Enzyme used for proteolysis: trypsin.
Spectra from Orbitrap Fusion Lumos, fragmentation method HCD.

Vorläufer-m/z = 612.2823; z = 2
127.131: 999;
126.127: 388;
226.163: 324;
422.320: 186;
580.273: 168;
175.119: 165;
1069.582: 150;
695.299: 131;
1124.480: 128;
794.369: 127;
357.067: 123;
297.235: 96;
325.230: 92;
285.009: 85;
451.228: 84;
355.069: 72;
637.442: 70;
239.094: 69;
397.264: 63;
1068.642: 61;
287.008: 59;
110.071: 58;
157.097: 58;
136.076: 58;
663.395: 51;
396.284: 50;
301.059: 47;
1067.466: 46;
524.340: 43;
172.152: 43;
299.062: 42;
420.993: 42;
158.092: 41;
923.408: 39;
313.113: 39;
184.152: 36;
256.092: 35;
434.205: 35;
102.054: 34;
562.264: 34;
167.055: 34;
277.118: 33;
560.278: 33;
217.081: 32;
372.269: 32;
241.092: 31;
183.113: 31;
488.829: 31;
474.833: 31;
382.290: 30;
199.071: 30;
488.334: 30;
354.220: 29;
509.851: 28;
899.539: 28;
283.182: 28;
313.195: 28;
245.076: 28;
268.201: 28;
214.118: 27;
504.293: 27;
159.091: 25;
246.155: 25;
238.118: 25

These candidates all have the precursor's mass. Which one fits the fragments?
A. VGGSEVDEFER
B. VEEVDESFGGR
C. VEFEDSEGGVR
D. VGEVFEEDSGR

A
Matched ions (b and y): 10 for A, 2 for B, 2 for C and 5 for D.

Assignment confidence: 0.99
Annotation:
175.119,y1
451.228,y3
580.273,y4
695.299,y5
794.369,y6
923.408,y7
1067.466,y9
1124.480,y10
157.097,b2
214.118,b3
158.092,y1-NH3
434.205,y3-NH3
562.264,y4-H2O
102.054,imm. E